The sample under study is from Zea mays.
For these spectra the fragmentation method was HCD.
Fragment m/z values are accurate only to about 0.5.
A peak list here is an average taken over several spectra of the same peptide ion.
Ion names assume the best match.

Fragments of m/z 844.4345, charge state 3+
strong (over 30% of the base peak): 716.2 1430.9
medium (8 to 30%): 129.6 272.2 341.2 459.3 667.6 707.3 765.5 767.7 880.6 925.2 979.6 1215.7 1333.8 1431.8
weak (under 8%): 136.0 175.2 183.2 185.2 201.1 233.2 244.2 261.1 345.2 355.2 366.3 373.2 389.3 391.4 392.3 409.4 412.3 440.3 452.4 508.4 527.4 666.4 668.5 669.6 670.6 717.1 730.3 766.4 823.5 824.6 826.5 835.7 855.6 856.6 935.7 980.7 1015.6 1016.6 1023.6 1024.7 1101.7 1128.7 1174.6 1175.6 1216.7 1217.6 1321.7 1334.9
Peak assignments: 175.2 y(1), 272.2 y(2), 409.4 y(3), 508.4 y(4), 765.5 y(7), 880.6 y(8), 979.6 y(9), 1333.8 y(13), 667.6 y(13)++, 1430.9 y(14), 716.2 y(14)++, 935.7 y(18)++, 261.1 b(2), 389.3 b(3), 1101.7 b(10), 826.5 b(16)++, 391.4 y(3)-H2O, 392.3 y(3)-NH3, 233.2 a(2), 707.3 y(14)-H2O++ or y(14)-NH3++, 766.4 y(7) M+1, 980.7 y(9) M+1, 1334.9 y(13) M+1, 1431.8 y(14) M+1
Possible sequences:
- LFQADSPENVPPGTVVDSGIVHPR	0.99
Modifications: none
Explained intensity: 56%
Bonds covered: 12 of 23
Order not shown by the fragments: L1-F2, A4-S6, P7-V10, P12-V15, S18-I20